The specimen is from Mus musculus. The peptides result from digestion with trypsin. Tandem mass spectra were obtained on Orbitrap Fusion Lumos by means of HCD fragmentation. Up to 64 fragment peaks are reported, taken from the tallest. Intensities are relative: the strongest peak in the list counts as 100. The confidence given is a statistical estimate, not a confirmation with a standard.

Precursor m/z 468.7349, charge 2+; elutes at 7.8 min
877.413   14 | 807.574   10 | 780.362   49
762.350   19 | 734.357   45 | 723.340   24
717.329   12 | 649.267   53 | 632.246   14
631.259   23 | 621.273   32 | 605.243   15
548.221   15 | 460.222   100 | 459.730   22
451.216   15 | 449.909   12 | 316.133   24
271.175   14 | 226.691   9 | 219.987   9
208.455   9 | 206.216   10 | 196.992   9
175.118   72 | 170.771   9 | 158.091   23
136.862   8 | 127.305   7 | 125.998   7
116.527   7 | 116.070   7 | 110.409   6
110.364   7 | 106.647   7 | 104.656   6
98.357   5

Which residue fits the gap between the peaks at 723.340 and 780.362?
That is a gap of 57.022, so it matches glycine (G) (residue mass 57.021).

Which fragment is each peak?
175.118 is y1 +R | 723.340 is y6 | 780.362 is y7 +G | 548.221 is b5 | 649.267 is b6 +T | 762.350 is b7 +I | 158.091 is y1-NH3 | 271.175 is y2-NH3 | 631.259 is b6-H2O | 632.246 is b6-NH3 | 316.133 is b6-H2O++ | 621.273 is a6 | 734.357 is a7 | 459.730 is parent-H2O++ | 460.222 is parent-NH3++

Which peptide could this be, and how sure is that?
RGSC(+57.02)STIR - almost certain

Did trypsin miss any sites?
After R1; 1 in total.

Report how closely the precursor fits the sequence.
The calculated m/z equals 468.7376; accordingly, the error equals -5.8 ppm.

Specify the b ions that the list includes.
b5, b6 and b7.

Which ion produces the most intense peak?
What appears at m/z 460.222 is parent-NH3++, namely the whole peptide after loss of ammonia.